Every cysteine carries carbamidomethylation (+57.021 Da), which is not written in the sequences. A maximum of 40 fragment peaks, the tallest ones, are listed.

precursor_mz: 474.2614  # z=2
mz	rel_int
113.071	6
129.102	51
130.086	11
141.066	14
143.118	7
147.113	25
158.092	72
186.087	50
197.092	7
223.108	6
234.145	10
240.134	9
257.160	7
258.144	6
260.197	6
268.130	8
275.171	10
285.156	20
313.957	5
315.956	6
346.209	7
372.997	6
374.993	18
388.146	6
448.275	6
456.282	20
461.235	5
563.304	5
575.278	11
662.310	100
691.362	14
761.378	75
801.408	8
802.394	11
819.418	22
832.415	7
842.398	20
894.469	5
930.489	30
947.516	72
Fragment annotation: y1 +K at 147.11; y2 +S at 234.15; y4 +LT at 448.28; y5 +D at 563.30; y6 +Q at 691.36; y7 +Q at 819.42; b2 +KQ at 257.16; b7 at 801.41; y1-18 at 129.10; y1-17 at 130.09; y7-17 at 802.39; b2-17 at 240.13; prec at 947.52
Peptide: KQQDLTSK [99%]
Modified residues: none | Molecular formula: C39H70N12O15 | Calculated monoisotopic mass: 946.5084 Da | Mass error: -0.1 ppm | Bonds covered: 6 of 7 | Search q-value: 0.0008 | Precursor neutral mass: 946.508 Da | Residues the ladder does not order: L5-T6

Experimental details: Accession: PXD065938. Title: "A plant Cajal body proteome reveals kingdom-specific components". Origin (species): Nicotiana benthamiana. The study isolates plant Cajal bodies from Nicotiana benthamiana leaves by fluorescence-activated nuclei and particle sorting of coilin-GFP-labelled particles and profiles them by label-free proteomics against nuclear input and negative-control samples. TurboID proximity labelling with Cajal body proteins as baits, against free TurboID, complements the isolated proteome. The deposited runs are search-engine peak list partitions, each pooling spectra from all samples of one experiment. Proteins were proteolysed with trypsin. Where isotope peaks gave a fragment's charge, it was converted to its singly charged m/z.